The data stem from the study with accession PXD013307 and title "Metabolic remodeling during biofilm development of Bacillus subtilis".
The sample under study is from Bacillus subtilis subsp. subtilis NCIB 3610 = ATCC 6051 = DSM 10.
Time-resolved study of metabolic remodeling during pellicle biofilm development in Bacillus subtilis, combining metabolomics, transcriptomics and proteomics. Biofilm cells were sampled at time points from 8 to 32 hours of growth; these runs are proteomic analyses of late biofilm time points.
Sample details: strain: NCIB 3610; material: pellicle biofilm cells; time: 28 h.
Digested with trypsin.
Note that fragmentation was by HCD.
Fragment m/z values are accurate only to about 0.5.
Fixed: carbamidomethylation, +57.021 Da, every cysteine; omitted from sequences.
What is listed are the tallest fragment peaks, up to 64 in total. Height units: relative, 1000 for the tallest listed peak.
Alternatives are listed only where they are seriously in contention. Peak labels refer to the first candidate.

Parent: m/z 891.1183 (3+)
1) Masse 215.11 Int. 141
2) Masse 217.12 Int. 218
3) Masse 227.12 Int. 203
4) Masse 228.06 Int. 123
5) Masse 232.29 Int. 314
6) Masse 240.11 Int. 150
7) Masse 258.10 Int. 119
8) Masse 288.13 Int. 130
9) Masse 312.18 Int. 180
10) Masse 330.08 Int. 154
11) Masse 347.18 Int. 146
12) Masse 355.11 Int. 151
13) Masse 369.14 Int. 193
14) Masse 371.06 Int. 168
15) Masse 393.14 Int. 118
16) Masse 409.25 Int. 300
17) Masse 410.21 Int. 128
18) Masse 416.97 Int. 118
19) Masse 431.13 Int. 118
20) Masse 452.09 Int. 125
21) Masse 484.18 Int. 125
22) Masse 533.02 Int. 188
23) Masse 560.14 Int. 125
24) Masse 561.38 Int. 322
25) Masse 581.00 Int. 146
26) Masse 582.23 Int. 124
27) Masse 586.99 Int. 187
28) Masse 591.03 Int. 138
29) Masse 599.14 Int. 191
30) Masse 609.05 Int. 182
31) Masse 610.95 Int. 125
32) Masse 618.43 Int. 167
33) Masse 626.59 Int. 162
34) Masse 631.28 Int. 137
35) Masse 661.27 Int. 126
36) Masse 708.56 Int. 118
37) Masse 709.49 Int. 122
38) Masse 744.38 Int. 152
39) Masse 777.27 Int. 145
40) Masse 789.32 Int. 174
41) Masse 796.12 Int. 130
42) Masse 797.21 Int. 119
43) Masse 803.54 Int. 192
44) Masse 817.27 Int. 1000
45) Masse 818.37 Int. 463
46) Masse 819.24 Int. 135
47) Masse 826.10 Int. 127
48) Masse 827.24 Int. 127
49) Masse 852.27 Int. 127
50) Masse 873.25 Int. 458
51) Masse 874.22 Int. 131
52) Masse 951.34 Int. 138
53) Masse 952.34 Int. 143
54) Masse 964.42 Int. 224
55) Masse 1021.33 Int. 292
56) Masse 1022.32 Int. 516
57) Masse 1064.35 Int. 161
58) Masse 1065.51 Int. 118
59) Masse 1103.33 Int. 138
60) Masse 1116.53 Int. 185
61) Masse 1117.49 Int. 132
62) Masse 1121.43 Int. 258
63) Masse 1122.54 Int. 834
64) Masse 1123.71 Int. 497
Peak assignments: 232.29 [y(2)] | 347.18 [y(3)] | 817.27 [y(7)] | 409.25 [y(7)++] | 964.42 [y(8)] | 1021.33 [y(9)] | 1122.54 [y(10)] | 227.12 [b(2)] | 355.11 [b(3)] | 484.18 [b(4)] | 852.27 [b(8)] | 951.34 [b(9)] | 1064.35 [b(10)] | 1121.43 [b(11)] | 661.27 [b(13)++] | 826.10 [b(16)++] | 215.11 [y(2)-NH3] | 330.08 [y(3)-NH3] | 818.37 [y(7) isotope] | 1065.51 [b(10) isotope] | 1123.71 [y(10) isotope]
Possible peptides: {"LLQEN[-17.0265]GVDVIGISEVTGFPEIMDGR": "70%", "anything else": "30%"}
Neutral mass: 2670.333 Da